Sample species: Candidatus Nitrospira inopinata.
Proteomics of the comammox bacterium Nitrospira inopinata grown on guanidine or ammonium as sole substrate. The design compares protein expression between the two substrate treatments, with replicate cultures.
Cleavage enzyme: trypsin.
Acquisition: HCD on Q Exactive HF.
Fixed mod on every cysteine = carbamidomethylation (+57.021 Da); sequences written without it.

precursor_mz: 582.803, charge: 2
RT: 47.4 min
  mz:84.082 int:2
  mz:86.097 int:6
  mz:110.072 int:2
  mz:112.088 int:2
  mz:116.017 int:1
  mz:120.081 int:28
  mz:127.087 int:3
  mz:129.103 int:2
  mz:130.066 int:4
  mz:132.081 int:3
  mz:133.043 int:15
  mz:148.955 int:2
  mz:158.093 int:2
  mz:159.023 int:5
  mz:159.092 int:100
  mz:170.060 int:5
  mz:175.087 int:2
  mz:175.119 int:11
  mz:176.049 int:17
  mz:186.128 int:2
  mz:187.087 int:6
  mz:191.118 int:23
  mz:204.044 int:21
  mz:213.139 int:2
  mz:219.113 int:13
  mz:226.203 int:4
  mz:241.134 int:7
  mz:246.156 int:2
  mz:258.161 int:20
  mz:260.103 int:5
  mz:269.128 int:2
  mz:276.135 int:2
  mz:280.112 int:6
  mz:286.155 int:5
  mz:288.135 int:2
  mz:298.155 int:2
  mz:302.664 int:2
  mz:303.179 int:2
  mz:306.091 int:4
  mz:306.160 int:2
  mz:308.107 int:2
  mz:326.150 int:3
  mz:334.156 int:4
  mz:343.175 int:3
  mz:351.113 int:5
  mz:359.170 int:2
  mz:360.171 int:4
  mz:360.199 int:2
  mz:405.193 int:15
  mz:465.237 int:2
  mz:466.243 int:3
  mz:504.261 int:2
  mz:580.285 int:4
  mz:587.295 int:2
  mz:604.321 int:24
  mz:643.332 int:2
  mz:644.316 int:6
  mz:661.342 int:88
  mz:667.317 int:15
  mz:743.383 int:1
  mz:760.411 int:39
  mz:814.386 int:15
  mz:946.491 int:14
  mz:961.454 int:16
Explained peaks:
175.119 → y1
246.156 → y2
360.199 → y3
604.321 → y5
302.664 → y5^2
661.342 → y6
760.411 → y7
946.491 → y8
219.113 → b2
405.193 → b3
504.261 → b4
158.093 → y1-17
343.175 → y3-17
587.295 → y5-17
644.316 → y6-17
743.383 → y7-17
465.237 → y8-17^2
191.118 → a2
258.161 → WV-28 internal
286.155 → WV internal
306.160 → FW-28 internal
334.156 → FW internal
359.170 → PFN internal
112.088 → imm R-17
120.081 → imm F
159.092 → imm W
Best candidate: AFWVGPFNAR
Est. probability: 0.99
Mods: none
Calculated monoisotopic mass: 1163.5876 Da
Protein match: Putative Iron(III) dicitrate transport protein FecA (NITINOP_1884, A0A0S4KUJ1)
Taxon: Candidatus Nitrospira
Precursor neutral mass: 1163.591 Da